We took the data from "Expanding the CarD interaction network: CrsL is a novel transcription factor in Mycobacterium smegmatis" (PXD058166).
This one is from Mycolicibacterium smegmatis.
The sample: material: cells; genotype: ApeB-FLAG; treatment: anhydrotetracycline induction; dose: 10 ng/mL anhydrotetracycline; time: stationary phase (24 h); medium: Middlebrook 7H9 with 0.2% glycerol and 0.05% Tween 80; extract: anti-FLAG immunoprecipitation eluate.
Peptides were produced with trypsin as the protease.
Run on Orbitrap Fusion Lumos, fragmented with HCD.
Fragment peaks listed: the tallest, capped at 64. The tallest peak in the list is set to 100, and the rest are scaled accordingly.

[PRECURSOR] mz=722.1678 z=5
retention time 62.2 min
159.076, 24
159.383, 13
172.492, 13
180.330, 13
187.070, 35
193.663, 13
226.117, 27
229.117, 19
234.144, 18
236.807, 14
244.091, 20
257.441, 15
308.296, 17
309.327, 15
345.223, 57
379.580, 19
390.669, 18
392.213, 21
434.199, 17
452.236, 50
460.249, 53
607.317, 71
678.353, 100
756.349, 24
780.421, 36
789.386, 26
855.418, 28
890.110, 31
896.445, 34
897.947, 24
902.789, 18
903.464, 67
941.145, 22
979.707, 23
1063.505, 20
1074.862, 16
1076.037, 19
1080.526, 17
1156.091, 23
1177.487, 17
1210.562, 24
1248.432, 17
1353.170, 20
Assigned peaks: 345.223 y3, 460.249 y4, 607.317 y5, 678.353 y6, 903.464 y8, 452.236 y8^2, 187.070 b2, 244.091 b3, 1076.037 b20^2, 789.386 y7-NH3, 159.076 a2, 226.117 PQ internal, 229.117 DL internal
Proposed sequence: GEGEGTAKEPDLIYIDLHLVHEVTSPQAFDGLR 90%
PTMs: none; Elemental formula: C160H248N42O53; Calculated mass: 3605.8002 Da; Share of listed intensity explained: 49%; Bonds covered: 8 of 32; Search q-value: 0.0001; From protein: 3-isopropylmalate dehydratase large subunit (leuC, A0QUY9); Position in protein: 27-59; Protein's organism: Mycolicibacterium smegmatis; Residues the ladder does not order: G1-E2, E4-V20, H21-S25, P26-Q27, G31-R33
Likely also present: LGEDNINVVEGNEQFISASK [z=3] - 234.144 y2, 392.213 y4, 756.349 b7, 780.421 y7, 855.418 b8, 1080.526 y10